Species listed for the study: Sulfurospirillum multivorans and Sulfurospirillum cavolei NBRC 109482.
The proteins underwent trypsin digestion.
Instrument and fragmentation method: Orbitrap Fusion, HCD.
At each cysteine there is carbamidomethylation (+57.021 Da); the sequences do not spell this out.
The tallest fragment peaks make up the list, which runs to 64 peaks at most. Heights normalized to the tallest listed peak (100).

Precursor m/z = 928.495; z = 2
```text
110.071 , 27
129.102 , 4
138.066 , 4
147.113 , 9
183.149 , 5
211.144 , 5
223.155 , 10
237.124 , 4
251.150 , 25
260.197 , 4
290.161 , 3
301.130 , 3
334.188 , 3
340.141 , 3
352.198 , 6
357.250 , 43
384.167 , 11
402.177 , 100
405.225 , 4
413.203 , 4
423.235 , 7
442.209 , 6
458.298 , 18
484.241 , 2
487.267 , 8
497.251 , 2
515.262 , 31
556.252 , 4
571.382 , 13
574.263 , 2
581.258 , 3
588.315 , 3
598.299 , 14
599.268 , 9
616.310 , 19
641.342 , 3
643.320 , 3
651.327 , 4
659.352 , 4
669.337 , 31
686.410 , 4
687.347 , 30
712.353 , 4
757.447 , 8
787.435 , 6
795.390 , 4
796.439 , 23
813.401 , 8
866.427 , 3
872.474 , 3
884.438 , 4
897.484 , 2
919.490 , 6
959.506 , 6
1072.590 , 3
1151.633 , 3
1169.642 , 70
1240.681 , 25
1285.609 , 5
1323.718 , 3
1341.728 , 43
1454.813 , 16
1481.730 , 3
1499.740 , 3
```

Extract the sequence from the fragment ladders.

The precursor ion at m/z 928.495 carries charge 2+, so its neutral mass is 1854.975 Da.

y-ion series, C-terminus onward, starting at 19.018 (water plus a proton):
y1 147.113: +128.095 = K
y2 260.197: +113.084 = L/I
y3 357.250: +97.053 = P
y4 458.298: +101.048 = T
y5 571.382: +113.084 = L/I
y6 686.410: +115.028 = D
y7 757.447: +71.037 = A
y8 872.474: +115.027 = D
y9 959.506: +87.032 = S
y10 1072.590: +113.084 = L/I
y11 1169.642: +97.052 = P
y12 1240.681: +71.039 = A
y13 1341.728: +101.047 = T
y14 1454.813: +113.085 = L/I
Final y -> MH+: 401.17 = a gap, left open

b series (read from the N-terminus; start 1.007, a proton):
b 402.177: +401.170 = a gap, left open
b 515.262: +113.085 = L/I
b 616.310: +101.048 = T
b 687.347: +71.037 = A
b 897.484: +210.137 = a gap that could be L/I + P
b 1285.609: +388.125 = a gap, left open
b 1499.740: +214.131 = a gap that could be L/I + T
Between the last b ion and the whole peptide (MH+ - H2O): 338.23 = a gap, left open

From these steps alone: [gap 401.170]LTAPLSDADLTPLK. Read L as L or I.

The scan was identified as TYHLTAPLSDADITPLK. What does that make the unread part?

- TYH: calculated 401.170, observed 401.170
Its calculated mass is 1854.973 Da, and the precursor gives 1854.975.

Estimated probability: 99%
Peaks accounted for: 147.113 y1, 260.197 y2, 357.250 y3, 458.298 y4, 571.382 y5, 686.410 y6, 757.447 y7, 872.474 y8, 959.506 y9, 1072.590 y10, 1169.642 y11, 1240.681 y12, 1341.728 y13, 1454.813 y14, 796.439 y15++, 402.177 b3, 515.262 b4, 616.310 b5, 687.347 b6, 897.484 b8, 1285.609 b12, 1499.740 b14, 129.102 y1-H2O, 1151.633 y11-H2O, 1323.718 y13-H2O, 787.435 y15-H2O++, 384.167 b3-H2O, 497.251 b4-H2O, 598.299 b5-H2O, 669.337 b6-H2O, 1481.730 b14-H2O, 237.124 a2, 487.267 a4, 588.315 a5, 659.352 a6, 919.490 prec-H2O++, 183.149 internal PL-CO, 211.144 internal PL, 223.155 internal HL-CO, 251.150 internal HL, 301.130 internal YH, 334.188 internal HLT-H2O, 352.198 internal HLT, 413.203 internal PLSD, 423.235 internal HLTA, 484.241 internal PLSDA, 599.268 internal PLSDAD, 110.071 immonium H